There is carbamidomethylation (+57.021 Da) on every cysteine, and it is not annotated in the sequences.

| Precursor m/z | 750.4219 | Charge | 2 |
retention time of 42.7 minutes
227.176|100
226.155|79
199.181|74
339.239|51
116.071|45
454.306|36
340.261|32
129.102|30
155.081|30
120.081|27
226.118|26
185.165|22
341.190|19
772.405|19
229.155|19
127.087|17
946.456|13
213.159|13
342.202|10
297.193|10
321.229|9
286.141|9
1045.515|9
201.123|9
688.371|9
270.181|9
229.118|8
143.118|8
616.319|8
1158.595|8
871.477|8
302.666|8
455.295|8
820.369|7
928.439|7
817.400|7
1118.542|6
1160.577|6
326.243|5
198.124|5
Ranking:
* LLLVEESFDPKLP (good, 90%)
Formula: C71H114N14O21
From protein: Cat eye syndrome critical region protein 5 (EmuJ_000771600, A0A068YD55)
Protein positions: 429-441
Order not shown by the fragments: V4-D9, P10-K11
Fragment matches: y1 116.071, y2 229.155, y4 454.306, y10 1160.577, b2 227.176, b3 340.261, y3-H2O 339.239, a2 199.181, LV-CO internal 185.165, VE-CO internal 201.123, LV internal 213.159, PK internal 226.155, VE internal 229.118, LLV internal 326.243, LVE internal 342.202, F immonium 120.081
Probably mixed in: GPAVGIDLGTTFSCVGVFQHGK (3+, m/z 749.71): b2 155.081, b3 226.118, y5 616.319, y8 871.477, y10 1118.542

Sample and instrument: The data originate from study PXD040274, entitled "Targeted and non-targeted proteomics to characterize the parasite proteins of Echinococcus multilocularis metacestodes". Source species: Echinococcus multilocularis. The sample: material: metacestode vesicle tissue; method: nanoLC C18, Q Exactive, data-dependent label-free. Cleaved with trypsin. How were the ions fragmented? By HCD.